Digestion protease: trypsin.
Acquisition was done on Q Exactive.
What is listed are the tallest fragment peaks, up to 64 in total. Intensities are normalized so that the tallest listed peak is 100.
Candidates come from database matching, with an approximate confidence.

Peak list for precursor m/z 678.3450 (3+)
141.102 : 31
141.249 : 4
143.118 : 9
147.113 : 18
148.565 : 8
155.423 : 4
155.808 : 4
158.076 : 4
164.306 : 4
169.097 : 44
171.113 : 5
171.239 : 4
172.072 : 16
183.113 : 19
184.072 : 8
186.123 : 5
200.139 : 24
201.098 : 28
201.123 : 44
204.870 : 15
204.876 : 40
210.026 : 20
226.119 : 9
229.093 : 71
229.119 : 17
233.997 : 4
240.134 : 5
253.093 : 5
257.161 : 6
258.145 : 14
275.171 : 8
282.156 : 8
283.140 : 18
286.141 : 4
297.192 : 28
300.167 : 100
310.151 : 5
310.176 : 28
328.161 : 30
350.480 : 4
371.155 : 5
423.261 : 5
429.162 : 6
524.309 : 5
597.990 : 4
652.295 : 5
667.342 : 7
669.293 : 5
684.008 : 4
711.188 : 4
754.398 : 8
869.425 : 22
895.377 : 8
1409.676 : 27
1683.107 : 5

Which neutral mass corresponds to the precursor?
2032.013 Da, which is the difference m/z − 1.00728 multiplied by 3.

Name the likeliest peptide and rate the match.
- GGGGVPAKPTGDAVDTETIYK (99%)

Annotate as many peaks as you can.
y1	147.113
b3	172.072
a4	201.098
b4	229.093
int(DAV)	286.141
int(PAK)	297.192
a5	300.167
b5-H2O	310.151
y2	310.176
b5	328.161
int(PTGD)	371.155
y3	423.261
y4	524.309
y6	754.398
y7	869.425
y13	1409.676